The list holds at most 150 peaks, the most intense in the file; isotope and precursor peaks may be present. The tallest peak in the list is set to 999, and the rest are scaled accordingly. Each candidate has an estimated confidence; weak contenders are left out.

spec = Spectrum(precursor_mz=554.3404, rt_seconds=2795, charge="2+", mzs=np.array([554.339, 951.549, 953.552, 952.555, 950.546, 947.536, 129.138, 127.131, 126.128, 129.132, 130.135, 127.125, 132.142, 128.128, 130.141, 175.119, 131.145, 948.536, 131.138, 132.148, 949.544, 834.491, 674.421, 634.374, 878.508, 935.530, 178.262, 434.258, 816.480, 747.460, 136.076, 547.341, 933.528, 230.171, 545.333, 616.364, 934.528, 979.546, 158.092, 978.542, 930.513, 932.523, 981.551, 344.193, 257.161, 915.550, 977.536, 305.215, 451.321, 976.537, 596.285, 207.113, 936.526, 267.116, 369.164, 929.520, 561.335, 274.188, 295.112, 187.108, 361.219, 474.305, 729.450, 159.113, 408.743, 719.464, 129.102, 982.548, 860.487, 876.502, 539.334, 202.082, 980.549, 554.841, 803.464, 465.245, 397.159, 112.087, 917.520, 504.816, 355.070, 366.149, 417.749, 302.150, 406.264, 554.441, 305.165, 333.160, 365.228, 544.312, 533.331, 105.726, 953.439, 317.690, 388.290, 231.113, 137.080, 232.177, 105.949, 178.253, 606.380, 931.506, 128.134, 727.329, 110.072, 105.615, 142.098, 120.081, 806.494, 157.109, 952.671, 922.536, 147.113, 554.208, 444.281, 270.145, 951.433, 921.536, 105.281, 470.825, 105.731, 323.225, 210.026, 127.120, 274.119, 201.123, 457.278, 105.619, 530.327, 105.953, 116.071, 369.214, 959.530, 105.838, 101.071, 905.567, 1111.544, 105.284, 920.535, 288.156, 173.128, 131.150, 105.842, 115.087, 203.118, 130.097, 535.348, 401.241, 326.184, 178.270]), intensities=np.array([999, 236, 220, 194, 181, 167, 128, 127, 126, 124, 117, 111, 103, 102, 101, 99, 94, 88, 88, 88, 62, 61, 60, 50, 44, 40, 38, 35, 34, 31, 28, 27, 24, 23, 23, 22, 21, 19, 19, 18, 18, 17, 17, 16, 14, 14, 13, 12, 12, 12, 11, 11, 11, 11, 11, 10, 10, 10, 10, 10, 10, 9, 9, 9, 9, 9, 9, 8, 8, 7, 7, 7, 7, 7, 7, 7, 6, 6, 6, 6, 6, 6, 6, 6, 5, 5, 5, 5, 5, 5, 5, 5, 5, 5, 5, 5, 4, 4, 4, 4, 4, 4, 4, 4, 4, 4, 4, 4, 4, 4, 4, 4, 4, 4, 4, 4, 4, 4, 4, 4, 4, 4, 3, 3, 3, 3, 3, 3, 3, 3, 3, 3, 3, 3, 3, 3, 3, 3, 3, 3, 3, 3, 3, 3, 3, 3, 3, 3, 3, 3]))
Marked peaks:
- 112.087: imm R-NH3
- 126.128: tag reporter
- 127.120: tag reporter
- 127.125: tag reporter
- 127.131: tag reporter
- 128.128: tag reporter
- 128.134: tag reporter
- 129.132: tag reporter
- 129.138: tag reporter
- 130.135: tag reporter
- 130.141: tag reporter
- 131.138: tag reporter
- 131.145: tag reporter
- 131.150: tag reporter
- 132.142: tag reporter
- 132.148: tag reporter
- 157.109: y1-H2O
- 158.092: y1-NH3
- 175.119: y1
- 257.161: y2-NH3
- 270.145: internal-SLS-H2O
- 274.188: y2
- 288.156: internal-SLS
- 305.215: whole tag
- 344.193: y3-NH3
- 361.219: y3
- 401.241: internal-LSLS
- 406.264: a1
- 434.258: b1
- 457.278: y4-NH3
- 474.305: y4
- 544.312: y5-NH3
- 545.333: parent-H2O^2
- 547.341: b2
- 554.339: parent^2
- 554.841: parent^2+i
- 561.335: y5
- 606.380: a3
- 616.364: b3-H2O
- 634.374: b3
- 674.421: y6
- 719.464: a4
- 729.450: b4-H2O
- 747.460: b4
- 806.494: a5
- 816.480: b5-H2O
- 834.491: b5
- 915.550: b6-H2O
Top candidate: (tmtpro)-ELSLSVR (prob. 0.99)
Formula: C42[13C]7H87N11[15N]2O15
Monoisotopic mass: 1106.6620 Da
Precursor error: +3.8 ppm
Share of listed intensity explained: 61%
Bond coverage: 6 of 6
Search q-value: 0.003
Species: Mus musculus
Order taken from the database: none

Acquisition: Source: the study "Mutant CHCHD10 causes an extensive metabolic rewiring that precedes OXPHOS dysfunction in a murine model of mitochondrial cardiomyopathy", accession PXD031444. Sample source (organism): Mus musculus. Recorded for this sample: material: heart. The proteins underwent trypsin digestion. Instrument: Orbitrap Fusion Lumos (fragmentation by HCD).